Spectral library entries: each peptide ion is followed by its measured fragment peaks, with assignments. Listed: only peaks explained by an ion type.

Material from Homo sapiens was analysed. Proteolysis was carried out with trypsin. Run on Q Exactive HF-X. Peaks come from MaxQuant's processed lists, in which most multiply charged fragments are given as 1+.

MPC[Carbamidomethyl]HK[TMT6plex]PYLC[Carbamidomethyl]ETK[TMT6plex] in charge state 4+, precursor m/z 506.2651
102.055 11.2 <imm. E>
104.053 30.9 <imm. M>
110.071 27.8 <imm. H>
133.043 29.4 <imm. C(cam)>
136.076 10.2 <imm. Y>
230.171 100.0 <whole tag>
233.129 26.3 <int PY-CO>
258.091 10.4 <int PC[Carbamidomethyl]>
261.124 27.2 <int PY>
374.208 7.9 <int PYL>
376.277 71.2 <y1>
477.324 67.2 <y2>
495.325 9.7 <int HK[TMT6plex]>
588.357 15.0 <y3-H2O>
606.367 25.4 <y3>
655.356 19.5 <int C[Carbamidomethyl]HK[TMT6plex]>
748.385 7.8 <y4-H2O>
752.409 48.5 <int PC[Carbamidomethyl]HK[TMT6plex]>
766.398 13.5 <y4>
855.454 8.6 <a5>
883.449 44.0 <b5>
1012.526 22.0 <int PC[Carbamidomethyl]HK[TMT6plex]PY>
1115.572 15.8 <a7>
1143.567 17.8 <b7>
1228.656 7.8 <a8>
1256.650 8.5 <b8>
Reliability: almost certain, 99%

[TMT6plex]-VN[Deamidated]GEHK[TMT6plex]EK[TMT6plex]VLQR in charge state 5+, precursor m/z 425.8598
102.055 13.0 <imm. E>
110.072 79.7 <imm. H>
175.119 23.9 <y1>
230.171 100.0 <whole tag>
301.244 9.3 <a1>
329.239 13.6 <b1>
416.263 6.5 <y3>
444.267 35.6 <b2>
487.309 5.6 <int K[TMT6plex]E>
501.289 21.0 <b3>
602.337 14.7 <a4>
630.331 28.0 <b4>
739.396 6.8 <a5>
767.390 8.3 <b5>
872.591 12.9 <y5>
1001.633 36.8 <y6>
1358.891 60.0 <y7>
1495.951 53.7 <y8>
1610.950 9.2 <b8>
1682.016 21.3 <y10>
1779.025 4.6 <y11-H2O>
1797.042 11.8 <y11>
Reliability: almost certain, 99%

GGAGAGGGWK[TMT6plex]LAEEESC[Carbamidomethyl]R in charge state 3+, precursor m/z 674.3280
102.055 15.2 <imm. E>
133.043 19.3 <imm. C(cam)>
158.093 11.8 <a3>
159.092 22.3 <imm. W>
175.120 39.0 <y1>
186.088 29.6 <b3>
215.115 16.3 <a4>
230.171 100.0 <whole tag>
243.110 30.0 <b4>
422.183 21.8 <y3>
551.226 18.3 <y4>
680.269 21.9 <y5>
809.312 26.1 <y6>
880.350 31.3 <y7>
1350.693 27.4 <y9>
1536.774 12.2 <y10>
Reliability: almost certain, 99%